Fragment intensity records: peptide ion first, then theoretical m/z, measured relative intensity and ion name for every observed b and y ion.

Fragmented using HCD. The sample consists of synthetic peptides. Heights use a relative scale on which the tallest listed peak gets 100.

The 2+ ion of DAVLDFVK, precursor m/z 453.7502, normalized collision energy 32
BEGIN PEAKS
"147.113","21" (y1)
"187.071","76" (b2)
"246.181","25" (y2)
"286.140","13" (b3)
"360.718","2" (y6(2+))
"393.250","32" (y3)
"508.277","45" (y4)
"621.361","100" (y5)
"720.429","47" (y6)
"791.466","1" (y7)
END PEAKS

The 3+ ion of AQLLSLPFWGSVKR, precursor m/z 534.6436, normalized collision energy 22
BEGIN PEAKS
"200.103","45" (b2)
"313.187","17" (b3)
"426.271","3" (b4)
"488.772","16" (y8(2+))
"545.314","8" (y9(2+))
"546.336","2" (y5)
"588.830","35" (y10(2+))
"645.372","52" (y11(2+))
"701.914","100" (y12(2+))
"732.415","1" (y6)
"976.536","6" (y8)
END PEAKS

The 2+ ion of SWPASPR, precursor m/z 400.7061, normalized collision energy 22
BEGIN PEAKS
"264.150","76" (y5(2+))
"274.119","31" (b2)
"359.204","3" (y3)
"430.241","5" (y4)
"527.294","100" (y5)
END PEAKS

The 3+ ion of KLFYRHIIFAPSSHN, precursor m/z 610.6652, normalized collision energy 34
BEGIN PEAKS
"133.061","36" (y1)
"242.186","7" (b2)
"270.120","53" (y2)
"271.122","13" (y5(2+))
"357.152","20" (y3)
"423.243","15" (b6(2+))
"444.184","11" (y4)
"479.785","53" (b7(2+))
"536.327","25" (b8(2+))
"541.237","100" (y5)
"609.861","18" (b9(2+))
"612.274","38" (y6)
"639.839","4" (y11(2+))
"645.380","25" (b10(2+))
"721.370","7" (y12(2+))
"759.342","36" (y7)
"794.905","33" (y13(2+))
"845.478","20" (b6)
"851.447","22" (y14(2+))
"872.426","16" (y8)
"958.562","13" (b7)
"1071.646","5" (b8)
"1289.752","7" (b10)
END PEAKS